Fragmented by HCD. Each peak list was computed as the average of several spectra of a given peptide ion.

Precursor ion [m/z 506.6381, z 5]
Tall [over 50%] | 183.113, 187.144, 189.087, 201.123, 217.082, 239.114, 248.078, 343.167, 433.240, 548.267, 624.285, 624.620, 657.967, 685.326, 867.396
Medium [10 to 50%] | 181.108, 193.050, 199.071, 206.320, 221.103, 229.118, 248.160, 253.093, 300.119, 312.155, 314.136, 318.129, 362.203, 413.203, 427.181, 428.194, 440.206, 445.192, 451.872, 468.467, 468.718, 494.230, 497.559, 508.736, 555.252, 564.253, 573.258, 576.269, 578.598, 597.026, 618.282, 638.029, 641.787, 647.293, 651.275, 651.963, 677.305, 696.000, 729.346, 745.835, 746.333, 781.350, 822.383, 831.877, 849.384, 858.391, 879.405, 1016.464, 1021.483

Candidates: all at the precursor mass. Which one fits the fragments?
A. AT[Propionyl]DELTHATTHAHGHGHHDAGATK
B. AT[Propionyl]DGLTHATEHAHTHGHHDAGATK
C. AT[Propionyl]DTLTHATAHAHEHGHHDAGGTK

C - AT[Propionyl]DTLTHATAHAHEHGHHDAGGTK. Matching the b and y ions to the spectrum gives 3 for A, 3 for B and 25 for C.

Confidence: almost certain, 99%
What each peak is: internal DT-CO 189.087, internal DT-H2O 199.071, a2 201.123, internal DT 217.082, internal TH-H2O 221.103, b2 229.118, internal TH 239.114, y2 248.160, internal HD 253.093, y7++ 343.167, y4 362.203, b4-H2O 427.181, y12+++ 428.194, y5 433.240, y9++ 440.206, b4 445.192, y13+++ 451.872, y14+++ 497.559, y10++ 508.736, y6 548.267, y11-H2O++ 564.253, y11++ 573.258, y17+++ 578.598, y12++ 641.787, y19+++ 657.967, y13++ 677.305, y7 685.326, y21+++ 729.346, y14++ 745.835, y14++ isotope 746.333, y15++ 781.350, y8 822.383, y16++ 831.877, y17-H2O++ 858.391, y9 879.405, y10 1016.464